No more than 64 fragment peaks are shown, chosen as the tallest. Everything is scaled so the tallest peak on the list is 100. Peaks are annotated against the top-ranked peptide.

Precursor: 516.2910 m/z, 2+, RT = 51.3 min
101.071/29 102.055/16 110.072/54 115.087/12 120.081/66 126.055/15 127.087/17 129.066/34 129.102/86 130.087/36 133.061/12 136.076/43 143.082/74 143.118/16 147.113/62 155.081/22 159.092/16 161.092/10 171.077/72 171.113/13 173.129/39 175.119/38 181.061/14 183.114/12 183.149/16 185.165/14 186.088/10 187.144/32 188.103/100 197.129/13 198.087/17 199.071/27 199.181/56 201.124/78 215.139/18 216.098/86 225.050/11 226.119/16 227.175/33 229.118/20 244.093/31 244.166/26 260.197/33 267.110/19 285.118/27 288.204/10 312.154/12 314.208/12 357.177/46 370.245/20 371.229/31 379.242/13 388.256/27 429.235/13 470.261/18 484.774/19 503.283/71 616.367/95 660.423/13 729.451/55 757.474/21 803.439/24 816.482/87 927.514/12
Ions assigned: 147.113 y1 +K, 260.197 y2 +L, 388.256 y3 +Q, 503.283 y4 +D, 616.367 y5 +L, 729.451 y6 +L, 816.482 y7 +S, 216.098 b2 +NT, 129.102 y1-H2O, 130.087 y1-NH3, 370.245 y3-H2O, 371.229 y3-NH3, 198.087 b2-H2O, 199.071 b2-NH3, 285.118 b3-H2O, 188.103 a2, 314.208 internal-SLL, 357.177 internal-LDQ, 429.235 internal-SLLD, 470.261 internal-LLDQ, 101.071 imm(Q)
Top hit: NTSLLDQLK (0.99)
Calculated mass: 1030.5659 Da
Matched intensity: 47%
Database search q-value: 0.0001
Neutral mass: 1030.567 Da
Residues the ladder does not order: N1-T2

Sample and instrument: Species: Drosophila melanogaster. The digest was prepared with trypsin. Fragmentation: HCD; instrument: Q Exactive.